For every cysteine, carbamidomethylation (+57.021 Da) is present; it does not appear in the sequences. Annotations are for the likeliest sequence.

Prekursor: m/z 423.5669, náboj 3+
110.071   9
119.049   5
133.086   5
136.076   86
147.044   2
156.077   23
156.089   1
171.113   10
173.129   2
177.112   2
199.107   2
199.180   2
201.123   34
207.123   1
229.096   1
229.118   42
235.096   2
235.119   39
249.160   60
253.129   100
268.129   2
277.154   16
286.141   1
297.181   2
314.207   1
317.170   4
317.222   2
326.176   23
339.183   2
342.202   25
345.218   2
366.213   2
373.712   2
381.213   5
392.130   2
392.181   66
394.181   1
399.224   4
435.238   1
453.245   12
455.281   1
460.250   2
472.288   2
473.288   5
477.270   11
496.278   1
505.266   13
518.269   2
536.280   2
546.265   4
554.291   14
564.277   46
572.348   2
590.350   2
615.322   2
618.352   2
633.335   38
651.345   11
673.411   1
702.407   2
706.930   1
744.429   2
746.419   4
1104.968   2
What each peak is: 156.08 = y1; 253.13 = y2; 366.21 = y3; 453.25 = y4; 554.29 = y5; 651.35 = y6; 326.18 = y6++; 277.15 = b2; 392.18 = b3; 505.27 = b4; 618.35 = b5; 235.12 = y2-H2O; 435.24 = y4-H2O; 536.28 = y5-H2O; 633.34 = y6-H2O; 317.17 = y6-H2O++; 746.42 = y7-H2O; 373.71 = y7-H2O++; 249.16 = a2; 477.27 = a4; 590.35 = a5; 171.11 = int. PT-CO; 173.13 = int. SL-CO; 199.11 = int. PT; 201.12 = int. SL; 229.12 = int. ID; 268.13 = int. PTS-H2O; 286.14 = int. PTS; 342.20 = int. IDL; 399.22 = int. IPTS; 496.28 = int. PTSLP; 110.07 = H immonium; 136.08 = Y immonium
Putative IDs:
* YIDLIPTSLPH (toss-up)
* YIDLLPTSLPH (toss-up)
The sequence fits with Ile and with Leu.

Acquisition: The sample was prepared from Homo sapiens. Fragmentation method: HCD.